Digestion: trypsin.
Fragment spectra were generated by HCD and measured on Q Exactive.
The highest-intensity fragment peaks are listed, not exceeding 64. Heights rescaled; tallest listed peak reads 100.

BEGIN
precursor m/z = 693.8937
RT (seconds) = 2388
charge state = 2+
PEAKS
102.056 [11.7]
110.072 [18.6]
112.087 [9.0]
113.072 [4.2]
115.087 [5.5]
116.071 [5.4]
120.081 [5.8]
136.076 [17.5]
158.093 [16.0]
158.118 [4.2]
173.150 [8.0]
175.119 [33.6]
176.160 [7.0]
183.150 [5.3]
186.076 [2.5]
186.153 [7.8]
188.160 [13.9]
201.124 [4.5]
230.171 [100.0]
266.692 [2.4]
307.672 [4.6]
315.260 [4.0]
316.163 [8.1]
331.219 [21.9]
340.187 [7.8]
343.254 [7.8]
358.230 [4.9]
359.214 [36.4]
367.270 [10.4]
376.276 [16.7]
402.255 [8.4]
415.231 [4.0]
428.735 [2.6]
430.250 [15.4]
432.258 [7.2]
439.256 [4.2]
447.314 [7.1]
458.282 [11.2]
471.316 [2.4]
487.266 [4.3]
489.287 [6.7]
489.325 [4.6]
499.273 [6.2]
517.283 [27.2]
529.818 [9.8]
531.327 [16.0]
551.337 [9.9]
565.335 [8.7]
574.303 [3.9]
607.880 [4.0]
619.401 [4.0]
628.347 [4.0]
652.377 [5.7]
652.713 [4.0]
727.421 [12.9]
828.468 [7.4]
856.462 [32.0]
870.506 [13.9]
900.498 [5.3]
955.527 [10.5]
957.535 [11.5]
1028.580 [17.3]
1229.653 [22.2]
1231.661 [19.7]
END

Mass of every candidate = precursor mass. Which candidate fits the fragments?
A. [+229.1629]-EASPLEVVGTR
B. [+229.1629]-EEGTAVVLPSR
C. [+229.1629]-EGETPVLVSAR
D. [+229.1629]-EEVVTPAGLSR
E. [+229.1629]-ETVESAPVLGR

A, i.e. [+229.1629]-EASPLEVVGTR.

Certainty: confident, 99%
Peak identities:
175.119  y1
432.258  y4
531.327  y5
870.506  y8
957.535  y9
1028.580  y10
359.214  b1
430.250  b2
517.283  b3
727.421  b5
856.462  b6
955.527  b7
158.093  y1-NH3
316.163  y3-NH3
415.231  y4-NH3
499.273  b3-H2O
331.219  a1
402.255  a2
489.287  a3
828.468  a6
340.187  int PLE
439.256  int PLEV
102.056  immonium E
112.087  immonium R-NH3
230.171  cleaved tag